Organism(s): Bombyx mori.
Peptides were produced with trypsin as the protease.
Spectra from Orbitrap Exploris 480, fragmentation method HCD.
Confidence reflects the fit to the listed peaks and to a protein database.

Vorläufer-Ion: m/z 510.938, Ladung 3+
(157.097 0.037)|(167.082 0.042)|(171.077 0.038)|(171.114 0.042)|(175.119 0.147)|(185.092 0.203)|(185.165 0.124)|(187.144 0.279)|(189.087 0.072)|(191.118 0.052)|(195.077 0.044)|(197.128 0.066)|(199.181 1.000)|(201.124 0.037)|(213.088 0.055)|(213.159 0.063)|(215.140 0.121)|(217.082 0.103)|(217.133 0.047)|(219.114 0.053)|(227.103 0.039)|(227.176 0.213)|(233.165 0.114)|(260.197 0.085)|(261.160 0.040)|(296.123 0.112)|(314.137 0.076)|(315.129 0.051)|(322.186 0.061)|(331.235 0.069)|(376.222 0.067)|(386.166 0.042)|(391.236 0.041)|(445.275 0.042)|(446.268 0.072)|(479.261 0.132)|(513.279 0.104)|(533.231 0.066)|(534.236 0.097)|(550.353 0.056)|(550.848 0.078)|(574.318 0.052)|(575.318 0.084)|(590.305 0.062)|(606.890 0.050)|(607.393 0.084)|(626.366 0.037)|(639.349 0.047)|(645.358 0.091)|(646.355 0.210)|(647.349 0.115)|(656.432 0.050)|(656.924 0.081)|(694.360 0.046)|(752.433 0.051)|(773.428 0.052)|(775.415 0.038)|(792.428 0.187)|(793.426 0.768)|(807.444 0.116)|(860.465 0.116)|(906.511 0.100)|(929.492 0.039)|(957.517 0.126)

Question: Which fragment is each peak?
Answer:
y3 +TQK 376.222
y4 +H 513.279
y5 +I 626.366
y6 +F 773.428
y7 +S 860.465
y8 +P 957.517
y8²⁺ 479.261
b2 +DP 213.088
b3 +T 314.137
b2-H2O 195.077
b3-H2O 296.123
a2 185.092

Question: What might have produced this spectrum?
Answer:
* DPTLFPSFIHTQK [0.99]
Probable second peptide in the scan: LIFAENAIK, 2+, precursor 509.80. Ions: b2 227.176, y2 260.197, y3 331.235, y4 445.275, y5 574.318, y6 645.358, y7 792.428